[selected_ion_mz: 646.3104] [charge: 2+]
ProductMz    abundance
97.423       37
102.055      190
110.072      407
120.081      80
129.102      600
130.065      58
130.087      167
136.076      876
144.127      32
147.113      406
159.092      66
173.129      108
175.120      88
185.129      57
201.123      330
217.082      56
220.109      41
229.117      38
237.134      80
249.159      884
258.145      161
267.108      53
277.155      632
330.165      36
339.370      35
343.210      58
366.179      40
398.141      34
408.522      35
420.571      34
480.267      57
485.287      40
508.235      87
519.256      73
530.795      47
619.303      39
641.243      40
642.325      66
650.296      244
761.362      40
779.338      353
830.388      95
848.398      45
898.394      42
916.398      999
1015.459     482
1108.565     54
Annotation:
ion	m/z
E immonium	102.055
H immonium	110.072
y1-H2O	129.102
y1-NH3	130.087
Y immonium	136.076
y1	147.113
W immonium	159.092
int VH	237.134
a2	249.159
y2-H2O	258.145
int HE	267.108
b2	277.155
int VHE	366.179
y8(2+)	508.235
y4	519.256
b5	642.325
y5	650.296
y6	779.338
b7	830.388
y7-H2O	898.394
y7	916.398
y8	1015.459
Best candidate: YLVHEMGWEK
Posterior probability: 99%
Close rivals: nothing close
Mods: none
Chemical formula: C60H86N14O16S
Calculated mass: 1290.6067 Da
Bonds covered: 7 of 9
From protein: Putative ferredoxin-dependent sulfite reductase (sir, A0A060HMR1)
Location: 278-287
Precursor neutral mass: 1290.606 Da
Order taken from the database: Y1-L2, W8-E9

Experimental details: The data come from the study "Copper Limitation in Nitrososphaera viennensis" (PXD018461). The sample derives from Nitrososphaera viennensis EN76. Sample details: strain: EN76; material: cells; treatment: copper limitation (TETA chelator); time: 13 days; extract: TRIzol protein extract. Proteolysis: trypsin. Source instrument: Q Exactive Plus. Charge deconvolution was applied to those fragments whose charge was readable.